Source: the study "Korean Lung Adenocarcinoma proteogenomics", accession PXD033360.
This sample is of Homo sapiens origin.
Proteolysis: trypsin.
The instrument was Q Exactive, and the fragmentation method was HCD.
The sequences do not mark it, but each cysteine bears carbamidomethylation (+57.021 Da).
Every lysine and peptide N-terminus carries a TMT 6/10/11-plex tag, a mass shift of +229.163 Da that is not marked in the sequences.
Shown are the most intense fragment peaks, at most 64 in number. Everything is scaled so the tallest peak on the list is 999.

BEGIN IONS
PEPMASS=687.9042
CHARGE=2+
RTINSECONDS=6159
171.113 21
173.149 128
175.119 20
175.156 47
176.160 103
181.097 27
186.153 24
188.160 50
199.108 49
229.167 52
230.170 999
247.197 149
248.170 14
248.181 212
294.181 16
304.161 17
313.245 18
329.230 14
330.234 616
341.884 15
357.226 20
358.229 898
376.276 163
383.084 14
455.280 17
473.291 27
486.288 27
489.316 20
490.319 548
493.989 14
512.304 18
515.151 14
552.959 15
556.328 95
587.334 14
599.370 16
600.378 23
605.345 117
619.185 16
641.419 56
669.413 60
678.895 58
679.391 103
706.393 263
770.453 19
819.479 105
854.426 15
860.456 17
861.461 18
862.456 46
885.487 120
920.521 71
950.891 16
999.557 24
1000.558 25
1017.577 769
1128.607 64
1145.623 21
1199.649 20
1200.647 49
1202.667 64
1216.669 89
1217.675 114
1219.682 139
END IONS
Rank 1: QPTITDNK, 0.99
Mods: only the fixed ones
Theoretical neutral mass: 1373.7920 Da
Precursor error: +1.3 ppm
Share of listed intensity explained: 74%
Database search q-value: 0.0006
Stretches of unproven order: none
Fragment matches:
int. PT-CO: 171.11
int. PT-H2O: 181.10
int. PT: 199.11
whole tag: 230.17
a1: 330.23
b1: 358.23
y1: 376.28
b2: 455.28
y2-NH3: 473.29
y2: 490.32
b3: 556.33
y3-H2O: 587.33
y3: 605.35
a4: 641.42
b4: 669.41
precursor-H2O++: 678.90
precursor-NH3++: 679.39
y4: 706.39
y5: 819.48
b6: 885.49
y6: 920.52
y7-NH3: 1000.56
y7: 1017.58